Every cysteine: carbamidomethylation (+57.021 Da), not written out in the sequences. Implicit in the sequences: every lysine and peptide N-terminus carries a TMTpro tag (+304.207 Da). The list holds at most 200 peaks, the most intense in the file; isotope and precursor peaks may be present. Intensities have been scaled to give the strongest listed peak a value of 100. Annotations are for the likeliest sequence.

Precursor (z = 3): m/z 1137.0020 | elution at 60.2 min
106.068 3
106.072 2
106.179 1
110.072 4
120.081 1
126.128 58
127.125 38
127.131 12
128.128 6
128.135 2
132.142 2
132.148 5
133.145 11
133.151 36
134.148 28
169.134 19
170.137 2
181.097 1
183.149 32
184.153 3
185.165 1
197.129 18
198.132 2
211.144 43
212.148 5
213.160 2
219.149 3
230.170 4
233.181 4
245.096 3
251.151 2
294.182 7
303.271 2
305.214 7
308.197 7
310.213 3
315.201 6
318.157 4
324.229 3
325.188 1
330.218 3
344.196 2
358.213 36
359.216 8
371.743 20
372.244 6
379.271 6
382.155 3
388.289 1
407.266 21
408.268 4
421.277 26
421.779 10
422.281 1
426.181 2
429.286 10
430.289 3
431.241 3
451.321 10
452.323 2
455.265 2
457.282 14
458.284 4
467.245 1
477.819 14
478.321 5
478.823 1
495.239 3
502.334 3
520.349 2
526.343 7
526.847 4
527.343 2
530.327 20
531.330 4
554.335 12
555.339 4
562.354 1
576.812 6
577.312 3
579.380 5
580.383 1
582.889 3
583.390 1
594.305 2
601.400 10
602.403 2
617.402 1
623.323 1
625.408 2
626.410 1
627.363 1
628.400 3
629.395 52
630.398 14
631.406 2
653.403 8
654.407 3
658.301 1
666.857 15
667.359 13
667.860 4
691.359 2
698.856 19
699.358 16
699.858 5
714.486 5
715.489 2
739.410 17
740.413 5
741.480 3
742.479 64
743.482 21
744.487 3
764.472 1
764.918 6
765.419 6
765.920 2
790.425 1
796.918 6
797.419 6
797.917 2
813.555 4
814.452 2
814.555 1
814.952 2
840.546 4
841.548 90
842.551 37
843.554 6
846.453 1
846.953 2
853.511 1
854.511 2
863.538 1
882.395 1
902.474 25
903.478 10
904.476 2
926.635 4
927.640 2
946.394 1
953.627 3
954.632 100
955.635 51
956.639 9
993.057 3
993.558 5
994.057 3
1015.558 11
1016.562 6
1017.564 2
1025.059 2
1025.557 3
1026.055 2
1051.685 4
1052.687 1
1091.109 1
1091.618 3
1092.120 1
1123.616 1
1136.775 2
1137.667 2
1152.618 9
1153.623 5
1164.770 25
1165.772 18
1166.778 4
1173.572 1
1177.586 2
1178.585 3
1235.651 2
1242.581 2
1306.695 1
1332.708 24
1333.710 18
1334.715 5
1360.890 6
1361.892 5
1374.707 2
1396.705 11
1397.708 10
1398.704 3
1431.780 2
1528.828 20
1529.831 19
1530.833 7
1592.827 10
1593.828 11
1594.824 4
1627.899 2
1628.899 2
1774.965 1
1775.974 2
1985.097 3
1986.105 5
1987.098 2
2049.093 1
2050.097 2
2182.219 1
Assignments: 110.072 = H immonium | 120.081 = F immonium | 126.128 = reporter | 127.125 = reporter | 127.131 = reporter | 128.128 = reporter | 128.135 = reporter | 132.142 = reporter | 132.148 = reporter | 133.145 = reporter | 133.151 = reporter | 134.148 = reporter | 169.134 = int PV-CO | 170.137 = int PV-CO isotope | 183.149 = int LP-CO | 184.153 = int LP-CO isotope | 185.165 = int VI-CO | 197.129 = int PV | 198.132 = int PV isotope | 211.144 = int LP | 212.148 = int LP isotope | 213.160 = int VI | 245.096 = int PM[Oxidation] | 251.151 = int HL | 294.182 = int PVP | 305.214 = intact tag | 308.197 = int PIP | 310.213 = int VLP | 324.229 = int LPI | 344.196 = int FVP | 358.213 = int PIF | 359.216 = int PIF isotope | 382.155 = int PM[Oxidation]H | 407.266 = int PIPV | 408.268 = int PIPV isotope | 451.321 = y1 | 452.323 = y1 isotope | 457.282 = int VPIF | 458.284 = int VPIF isotope | 495.239 = int PM[Oxidation]HL | 502.334 = a2 | 530.327 = b2 | 531.330 = b2 isotope | 554.335 = int PVPIF | 555.339 = int PVPIF isotope | 562.354 = y2-NH3 | 576.812 = y6++ | 577.312 = y6++ isotope | 579.380 = y2 | 580.383 = y2 isotope | 601.400 = a3 | 602.403 = a3 isotope | 617.402 = int PIPVPI | 629.395 = b3 | 630.398 = b3 isotope | 631.406 = b3 2nd isotope | 653.403 = int PVPIFV | 654.407 = int PVPIFV isotope | 658.301 = int PM[Oxidation]HLY | 666.857 = y8-CH4SO++ | 667.359 = y8-CH4SO++ isotope | 667.860 = y8-CH4SO++ 2nd isotope | 691.359 = int PVPM[Oxidation]HL | 698.856 = y8++ | 699.358 = y8++ isotope | 699.858 = y8++ 2nd isotope | 714.486 = a4 | 715.489 = a4 isotope | 739.410 = y3 | 740.413 = y3 isotope | 742.479 = b4 | 743.482 = b4 isotope | 744.487 = b4 2nd isotope | 764.918 = y10-CH4SO++ | 765.419 = y10-CH4SO++ isotope | 765.920 = y10-CH4SO++ 2nd isotope | 796.918 = y10++ | 797.419 = y10++ isotope | 797.917 = y10++ 2nd isotope | 813.555 = a5 | 814.452 = y11-CH4SO++ | 814.555 = a5 isotope | 814.952 = y11-CH4SO++ isotope | 841.548 = b5 | 842.551 = b5 isotope | 843.554 = b5 2nd isotope | 846.453 = y11++ | 846.953 = y11++ isotope | 902.474 = y4 | 903.478 = y4 isotope | 904.476 = y4 2nd isotope | 926.635 = a6 | 927.640 = a6 isotope | 954.632 = b6 | 955.635 = b6 isotope | 956.639 = b6 2nd isotope | 993.057 = y14-CH4SO++ | 993.558 = y14-CH4SO++ isotope | 994.057 = y14-CH4SO++ 2nd isotope | 1015.558 = y5 | 1016.562 = y5 isotope | 1017.564 = y5 2nd isotope | 1025.059 = y14++ | 1025.557 = y14++ isotope | 1026.055 = y14++ 2nd isotope | 1051.685 = b7 | 1052.687 = b7 isotope | 1136.775 = a8 | 1152.618 = y6 | 1153.623 = y6 isotope | 1164.770 = b8 | 1165.772 = b8 isotope | 1166.778 = b8 2nd isotope | 1235.651 = y7-CH4SO | 1332.708 = y8-CH4SO | 1333.710 = y8-CH4SO isotope | 1334.715 = y8-CH4SO 2nd isotope | 1360.890 = b10 | 1361.892 = b10 isotope | 1396.705 = y8 | 1397.708 = y8 isotope | 1398.704 = y8 2nd isotope | 1431.780 = y9-CH4SO | 1528.828 = y10-CH4SO | 1529.831 = y10-CH4SO isotope | 1530.833 = y10-CH4SO 2nd isotope | 1592.827 = y10 | 1593.828 = y10 isotope | 1594.824 = y10 2nd isotope | 1627.899 = y11-CH4SO | 1628.899 = y11-CH4SO isotope | 1774.965 = y12-CH4SO | 1775.974 = y12-CH4SO isotope | 1985.097 = y14-CH4SO | 1986.105 = y14-CH4SO isotope | 1987.098 = y14-CH4SO 2nd isotope | 2049.093 = y14 | 2050.097 = y14 isotope
Plausible peptides: {"PQVIVLPIPVPIFVPVPM[Oxidation]HLYCQK": 0.99}
Chemical formula: C151[13C]14H264N32[15N]4O36S2
Theoretical neutral mass: 3407.9727 Da
Taxon: Homo sapiens
Precursor neutral mass: 3407.984 Da
Residues the ladder does not order: P1-Q2, P9-V10, P11-F13, P15-V16, P17-M18

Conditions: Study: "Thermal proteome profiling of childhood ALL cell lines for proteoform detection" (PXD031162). The origin of the sample is Homo sapiens. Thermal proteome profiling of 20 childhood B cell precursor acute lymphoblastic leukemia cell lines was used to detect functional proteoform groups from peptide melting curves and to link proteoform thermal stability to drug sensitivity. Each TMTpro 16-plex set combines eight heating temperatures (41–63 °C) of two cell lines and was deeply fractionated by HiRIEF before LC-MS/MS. Sample conditions: material: cells; health: childhood B cell precursor acute lymphoblastic leukemia; extract: soluble protein after heat treatment; fraction: 56. Enzyme: trypsin. Instrument: Q Exactive HF (fragmentation by HCD).